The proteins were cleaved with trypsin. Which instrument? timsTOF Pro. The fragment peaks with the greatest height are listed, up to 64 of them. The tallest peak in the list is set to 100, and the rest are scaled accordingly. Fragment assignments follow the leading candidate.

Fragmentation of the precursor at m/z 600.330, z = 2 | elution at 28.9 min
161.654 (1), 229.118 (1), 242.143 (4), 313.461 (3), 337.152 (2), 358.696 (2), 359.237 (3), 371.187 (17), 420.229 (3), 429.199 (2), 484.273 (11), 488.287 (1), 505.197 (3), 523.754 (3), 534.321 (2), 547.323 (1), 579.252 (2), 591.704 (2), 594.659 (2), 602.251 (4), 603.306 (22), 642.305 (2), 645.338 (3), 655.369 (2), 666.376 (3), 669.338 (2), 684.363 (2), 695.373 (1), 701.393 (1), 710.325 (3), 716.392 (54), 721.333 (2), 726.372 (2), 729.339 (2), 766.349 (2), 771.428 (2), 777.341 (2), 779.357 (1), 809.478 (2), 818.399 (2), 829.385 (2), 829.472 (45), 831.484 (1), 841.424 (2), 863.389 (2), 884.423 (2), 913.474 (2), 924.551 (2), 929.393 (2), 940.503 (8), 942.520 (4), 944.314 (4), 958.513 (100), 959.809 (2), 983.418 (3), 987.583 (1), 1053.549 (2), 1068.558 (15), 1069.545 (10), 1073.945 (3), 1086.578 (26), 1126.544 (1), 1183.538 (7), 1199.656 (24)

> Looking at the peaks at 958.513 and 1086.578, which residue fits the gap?
With a residue mass of 128.059, glutamine (Q) matches the gap of 128.065.

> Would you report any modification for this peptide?
No, there is none to report.

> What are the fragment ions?
359.237 [y3 +AIR] | 603.306 [y5 +DE] | 716.392 [y6 +L] | 358.696 [y6^2+] | 829.472 [y7 +I] | 958.513 [y8 +E] | 1086.578 [y9 +Q] | 371.187 [b3 +IQE] | 484.273 [b4 +I] | 841.424 [b7 +LDE] | 940.503 [y8-H2O] | 1068.558 [y9-H2O] | 1069.545 [y9-NH3] | 1199.656 [precursor] | 229.118 [int. LD]

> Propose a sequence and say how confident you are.
- IQEILDEAIR	0.99